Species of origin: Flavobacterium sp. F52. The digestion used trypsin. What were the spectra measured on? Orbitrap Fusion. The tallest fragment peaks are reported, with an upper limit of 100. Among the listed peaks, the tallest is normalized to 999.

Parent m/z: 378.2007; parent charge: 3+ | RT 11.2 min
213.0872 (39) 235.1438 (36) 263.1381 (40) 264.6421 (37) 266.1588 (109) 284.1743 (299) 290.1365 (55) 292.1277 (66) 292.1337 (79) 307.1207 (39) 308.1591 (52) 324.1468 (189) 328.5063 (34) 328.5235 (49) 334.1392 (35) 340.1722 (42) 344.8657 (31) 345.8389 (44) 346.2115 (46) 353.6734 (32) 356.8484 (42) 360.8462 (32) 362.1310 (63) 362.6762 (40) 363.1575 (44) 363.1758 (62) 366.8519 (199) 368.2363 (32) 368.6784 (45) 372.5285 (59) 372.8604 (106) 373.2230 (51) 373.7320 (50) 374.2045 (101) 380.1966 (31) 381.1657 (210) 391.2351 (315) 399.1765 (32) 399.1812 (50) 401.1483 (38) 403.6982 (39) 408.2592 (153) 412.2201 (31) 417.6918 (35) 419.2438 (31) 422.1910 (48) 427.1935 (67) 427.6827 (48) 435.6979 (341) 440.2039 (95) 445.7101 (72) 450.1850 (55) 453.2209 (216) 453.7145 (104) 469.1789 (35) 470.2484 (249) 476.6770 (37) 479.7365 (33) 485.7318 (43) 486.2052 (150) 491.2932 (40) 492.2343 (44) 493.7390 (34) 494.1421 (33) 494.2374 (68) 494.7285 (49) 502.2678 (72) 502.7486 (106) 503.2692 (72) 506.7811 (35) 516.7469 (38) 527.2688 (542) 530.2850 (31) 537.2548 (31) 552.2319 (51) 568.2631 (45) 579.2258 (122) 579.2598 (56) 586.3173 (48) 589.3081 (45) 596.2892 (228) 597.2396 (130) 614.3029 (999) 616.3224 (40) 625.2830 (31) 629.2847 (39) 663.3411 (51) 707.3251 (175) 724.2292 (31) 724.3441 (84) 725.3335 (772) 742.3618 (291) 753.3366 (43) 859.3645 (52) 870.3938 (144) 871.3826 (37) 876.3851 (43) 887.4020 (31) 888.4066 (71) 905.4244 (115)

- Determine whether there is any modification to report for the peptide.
  Negative.

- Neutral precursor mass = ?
  M = (m/z − 1.00728) × 3 = 1131.580 Da.

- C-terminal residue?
  K, lysine.

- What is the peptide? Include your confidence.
  KVYQSGWHK - very high

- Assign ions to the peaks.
  284.1743 y2; 470.2484 y3; 527.2688 y4; 614.3029 y5; 742.3618 y6; 905.4244 y7; 453.2209 y7++; 502.7486 y8++; 391.2351 b3; 663.3411 b6; 493.7390 b8++; 266.1588 y2-H2O; 596.2892 y5-H2O; 724.3441 y6-H2O; 725.3335 y6-NH3; 362.6762 y6-H2O++; 363.1758 y6-NH3++; 887.4020 y7-H2O; 888.4066 y7-NH3; 494.2374 y8-NH3++; 373.2230 b3-H2O; 374.2045 b3-NH3; 502.2678 b4-NH3; 589.3081 b5-NH3; 372.5285 parent-NH3+++; 235.1438 internal VY-CO; 263.1381 internal VY; 292.1277 internal YQ; 324.1468 internal WH; 381.1657 internal GWH

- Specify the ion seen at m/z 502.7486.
  The m/z 502.7486 peak is y8++, meaning the last 8 residues (VYQSGWHK), charge 2+.

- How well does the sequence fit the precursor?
  Calculated m/z: 378.2015; error: -2.0 ppm.